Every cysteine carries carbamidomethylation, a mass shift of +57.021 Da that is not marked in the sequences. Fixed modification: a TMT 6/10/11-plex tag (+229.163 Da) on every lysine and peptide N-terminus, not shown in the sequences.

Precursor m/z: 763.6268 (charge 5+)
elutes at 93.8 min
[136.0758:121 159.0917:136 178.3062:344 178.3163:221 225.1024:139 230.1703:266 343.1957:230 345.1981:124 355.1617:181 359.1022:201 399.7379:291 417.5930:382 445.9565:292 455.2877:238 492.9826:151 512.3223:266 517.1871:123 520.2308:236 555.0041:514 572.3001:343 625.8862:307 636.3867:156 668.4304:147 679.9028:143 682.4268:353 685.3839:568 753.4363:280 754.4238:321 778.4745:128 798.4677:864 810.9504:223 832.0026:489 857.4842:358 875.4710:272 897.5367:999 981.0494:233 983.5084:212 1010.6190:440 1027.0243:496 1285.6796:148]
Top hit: KLDAHLGGLLADVSSEEDFSGKPGQSTVLR
Probability: 0.90
PTMs: only the fixed ones | Calculated mass: 3813.0881 Da | Precursor mass error: +2.5 ppm | Matched intensity: 43% | Backbone bonds with an ion: 13 of 29 | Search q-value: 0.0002 | Precursor neutral mass: 3813.098 Da | Order taken from the database: K1-H5, L6-G8, A11-D12, S15-E16, G21-K22, P23-R30
Assigned peaks: whole tag = 230.1703 | b8^3 = 417.5930 | b9^3 = 455.2877 | b10^3 = 492.9826 | b5^2 = 512.3223 | b12^3 = 555.0041 | b8^2 = 625.8862 | y10^2 = 636.3867 | y11^2 = 679.9028 | b9^2 = 682.4268 | y12^2 = 753.4363 | y13^2 = 810.9504 | b12^2 = 832.0026 | y8 = 857.4842 | y14^2 = 875.4710 | y16^2 = 983.5084 | y17^2 = 1027.0243

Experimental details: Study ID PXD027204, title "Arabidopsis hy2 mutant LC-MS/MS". Taxonomy: Arabidopsis thaliana. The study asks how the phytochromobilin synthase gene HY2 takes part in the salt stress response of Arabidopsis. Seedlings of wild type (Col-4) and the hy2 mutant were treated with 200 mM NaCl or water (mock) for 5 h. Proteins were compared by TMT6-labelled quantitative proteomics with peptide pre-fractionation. Sample details: strain: Col-4; material: seedlings; genotype: wild type; medium: half-strength Murashige and Skoog, 1% sucrose, agar; fraction: 5. The protease here was trypsin. The peptide ions were fragmented by HCD; the mass spectrometer was Orbitrap Fusion Lumos.